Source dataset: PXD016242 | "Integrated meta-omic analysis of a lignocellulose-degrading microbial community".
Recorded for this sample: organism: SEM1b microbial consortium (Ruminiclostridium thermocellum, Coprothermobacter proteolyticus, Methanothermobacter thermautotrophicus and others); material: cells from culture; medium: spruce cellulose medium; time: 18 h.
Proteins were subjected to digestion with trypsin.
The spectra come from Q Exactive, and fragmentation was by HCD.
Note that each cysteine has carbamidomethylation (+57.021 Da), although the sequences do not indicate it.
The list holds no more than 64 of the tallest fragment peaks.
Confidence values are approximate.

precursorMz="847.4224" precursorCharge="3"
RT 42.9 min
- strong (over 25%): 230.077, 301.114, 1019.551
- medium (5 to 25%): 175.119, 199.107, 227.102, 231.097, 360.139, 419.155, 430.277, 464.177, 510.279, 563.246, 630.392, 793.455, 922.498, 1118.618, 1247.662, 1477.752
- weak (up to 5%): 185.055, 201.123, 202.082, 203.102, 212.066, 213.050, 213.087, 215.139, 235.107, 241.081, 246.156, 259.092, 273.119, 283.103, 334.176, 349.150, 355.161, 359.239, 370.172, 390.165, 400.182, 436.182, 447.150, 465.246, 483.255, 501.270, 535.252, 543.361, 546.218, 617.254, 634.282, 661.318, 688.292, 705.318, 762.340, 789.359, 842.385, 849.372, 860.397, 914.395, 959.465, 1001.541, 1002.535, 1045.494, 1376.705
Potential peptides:
1) DNAYVAAGSTITEEVPEYSLAIAR [99%]
Chemical formula: C111H174N28O40; Calculated monoisotopic mass: 2539.2442 Da; Precursor error: +0.5 ppm; Share of listed intensity explained: 93%; Backbone bonds with an ion: 21 of 23; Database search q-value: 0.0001; Protein's organism: Acetivibrio thermocellus; Neutral mass: 2539.245 Da; Residues whose order the peaks leave open: D1-N2, T10-I11
Peak identities: 175.119 y1+; 199.107 int(PE-CO); 201.123 int(SL); 202.082 a2+; 203.102 int(TE-CO); 212.066 b2-H2O+; 213.050 b2-NH3+; 213.087 int(TE-H2O); 215.139 int(TI); 227.102 int(PE); 230.077 b2+; 231.097 int(TE); 235.107 int(AY); 241.081 int(EE-H2O); 246.156 y2+; 259.092 int(EE); 273.119 a3+; 283.103 b3-H2O+; 301.114 b3+; 334.176 int(AYV); 349.150 int(NAY); 359.239 y3+; 360.139 int(TEE); 390.165 int(PEY); 430.277 y4+; 436.182 a4+; 447.150 b4-NH3+; 464.177 b4+; 501.270 y9-H2O++; 510.279 y9++; 535.252 a5+; 543.361 y5+; 546.218 b5-NH3+; 563.246 b5+; 617.254 b6-NH3+; 630.392 y6+; 634.282 b6+; 661.318 int(PEYSLA); 688.292 b7-NH3+; 705.318 b7+; 762.340 b8+; 793.455 y7+; 849.372 b9+; 922.498 y8+; 1001.541 y9-H2O+; 1019.551 y9+; 1045.494 b11-H2O+; 1118.618 y10+; 1247.662 y11+; 1376.705 y12+; 1477.752 y13+